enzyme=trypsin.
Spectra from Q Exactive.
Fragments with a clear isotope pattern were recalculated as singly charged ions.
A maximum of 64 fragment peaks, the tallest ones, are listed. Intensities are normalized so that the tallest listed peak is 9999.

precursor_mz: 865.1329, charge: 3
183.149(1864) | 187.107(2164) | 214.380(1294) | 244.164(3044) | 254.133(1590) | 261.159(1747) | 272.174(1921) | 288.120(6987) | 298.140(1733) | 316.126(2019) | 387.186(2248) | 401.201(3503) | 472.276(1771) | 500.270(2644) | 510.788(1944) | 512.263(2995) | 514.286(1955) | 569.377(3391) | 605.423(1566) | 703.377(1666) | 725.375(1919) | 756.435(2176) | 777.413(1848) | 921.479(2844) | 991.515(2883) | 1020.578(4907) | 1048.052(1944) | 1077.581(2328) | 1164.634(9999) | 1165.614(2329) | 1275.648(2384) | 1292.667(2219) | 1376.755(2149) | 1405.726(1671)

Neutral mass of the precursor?
2592.377 Da [(m/z − 1.00728) × 3].

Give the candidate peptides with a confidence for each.
VSEALIWELFLQSGPVVNVHMPK (0.99)

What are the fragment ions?
m/z 244.164: y2
m/z 512.263: y4
m/z 725.375: y6
m/z 1020.578: y9
m/z 510.788: y9++
m/z 1077.581: y10
m/z 1164.634: y11
m/z 1292.667: y12
m/z 703.377: y13++
m/z 187.107: b2
m/z 387.186: b4
m/z 500.270: b5
m/z 1275.648: y12-NH3
m/z 298.140: b3-H2O
m/z 472.276: a5
m/z 261.159: internal-LF
m/z 288.120: internal-SEA
m/z 316.126: internal-WE
m/z 401.201: internal-SEAL

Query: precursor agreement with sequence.
Error -0.2 ppm vs. calculated m/z 865.1331.

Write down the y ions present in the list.
y2, y4, y6, y9, y10, y11, y12 and y13.

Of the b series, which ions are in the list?
b2, b4 and b5.

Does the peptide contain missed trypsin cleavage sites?
None were missed.